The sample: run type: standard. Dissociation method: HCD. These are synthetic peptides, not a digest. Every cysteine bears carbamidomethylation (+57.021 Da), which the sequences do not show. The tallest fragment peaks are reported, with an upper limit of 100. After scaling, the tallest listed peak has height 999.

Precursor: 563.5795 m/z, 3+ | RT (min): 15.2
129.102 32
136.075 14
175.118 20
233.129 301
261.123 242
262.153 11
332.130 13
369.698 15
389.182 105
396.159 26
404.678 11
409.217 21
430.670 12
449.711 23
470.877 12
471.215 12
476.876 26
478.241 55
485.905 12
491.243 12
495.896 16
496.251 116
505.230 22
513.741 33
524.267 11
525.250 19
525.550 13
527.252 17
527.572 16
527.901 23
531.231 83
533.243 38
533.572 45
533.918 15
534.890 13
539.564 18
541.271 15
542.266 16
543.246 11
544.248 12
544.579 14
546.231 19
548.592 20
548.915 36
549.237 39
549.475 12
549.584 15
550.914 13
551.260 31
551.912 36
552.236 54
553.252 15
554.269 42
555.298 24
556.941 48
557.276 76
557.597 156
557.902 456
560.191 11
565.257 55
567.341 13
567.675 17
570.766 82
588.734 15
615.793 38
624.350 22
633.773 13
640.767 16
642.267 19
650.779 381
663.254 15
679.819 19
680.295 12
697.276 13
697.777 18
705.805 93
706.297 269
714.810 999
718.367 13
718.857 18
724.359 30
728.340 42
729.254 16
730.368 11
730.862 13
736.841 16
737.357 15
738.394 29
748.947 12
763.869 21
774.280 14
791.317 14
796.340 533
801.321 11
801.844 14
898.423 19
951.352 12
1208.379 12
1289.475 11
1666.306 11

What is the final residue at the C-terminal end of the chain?
Arginine, written R.

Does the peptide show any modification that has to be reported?
None to report.

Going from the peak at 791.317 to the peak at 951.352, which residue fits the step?
With a residue mass of 160.031, cysteine (C) with carbamidomethylation matches the gap of 160.035.

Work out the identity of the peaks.
immonium Y (136.075), y1 (175.118), a2 (233.129), b2 (261.123), y2 (262.153), y6++ (369.698), b3 (389.182), y3 (409.217), y7++ (449.711), y11+++ (476.876), y4-H2O (478.241), y4 (496.251), y8-NH3++ (505.230), y8++ (513.741), y12+++ (531.231), prec-NH3+++ (557.902), y9++ (570.766), b9-NH3++ (588.734), y5 (624.350), b10++ (640.767), y10-NH3++ (642.267), y10++ (650.779), b5 (663.254), y11-H2O++ (705.805), y11-NH3++ (706.297), y11++ (714.810), y6 (738.394), b6-NH3 (774.280), b6 (791.317), y12++ (796.340), y7 (898.423), b7 (951.352)

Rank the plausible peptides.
{"PYQCNQCNKSFSR": 0.99}